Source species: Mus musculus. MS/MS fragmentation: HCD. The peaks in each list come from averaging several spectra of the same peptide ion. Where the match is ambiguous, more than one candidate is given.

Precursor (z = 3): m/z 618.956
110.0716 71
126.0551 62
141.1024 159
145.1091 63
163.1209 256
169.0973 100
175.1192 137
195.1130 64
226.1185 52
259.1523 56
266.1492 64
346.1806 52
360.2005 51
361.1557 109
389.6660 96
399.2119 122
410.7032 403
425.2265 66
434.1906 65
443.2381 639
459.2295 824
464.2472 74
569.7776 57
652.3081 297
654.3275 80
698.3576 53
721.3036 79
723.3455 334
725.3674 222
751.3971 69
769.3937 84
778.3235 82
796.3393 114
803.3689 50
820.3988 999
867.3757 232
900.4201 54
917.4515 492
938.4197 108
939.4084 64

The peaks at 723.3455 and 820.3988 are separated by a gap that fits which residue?
The distance between the peaks is 97.0533, which fits the residue mass of proline (P), 97.0528.

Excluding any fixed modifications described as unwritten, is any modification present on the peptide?
Yes. Present: an iTRAQ 4-plex tag on the N-terminus and phosphorylation on T3.

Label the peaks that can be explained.
175.1192 y1 +R, 464.2472 y4 +TST, 652.3081 y6 +GM, 723.3455 y7 +A, 820.3988 y8 +P, 410.7032 y8++, 917.4515 y9 +P, 459.2295 y9++, 259.1523 b1 +(+144.10)-N, 360.2005 b2 +T, 796.3393 b6, 867.3757 b7 +A, 938.4197 b8 +A, 803.3689 y8-NH3, 900.4201 y9-NH3, 443.2381 b3-H3PO4, 721.3036 b5-H2O, 698.3576 b6-H3PO4, 778.3235 b6-H2O, 769.3937 b7-H3PO4, 141.1024 AP-CO internal, 169.0973 AP internal, 195.1130 PP internal, 226.1185 PAG internal, 266.1492 APP internal, 361.1557 AGMT internal, 145.1091 cleaved tag, 939.4084 b8 13C

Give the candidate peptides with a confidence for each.
(+144.10)-NTT(+79.97)PTGAAPPAGMTSTR
Confidence in the match: 95%

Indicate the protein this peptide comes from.
Microtubule-associated protein 4 (Map4, P27546), residues 845 to 861.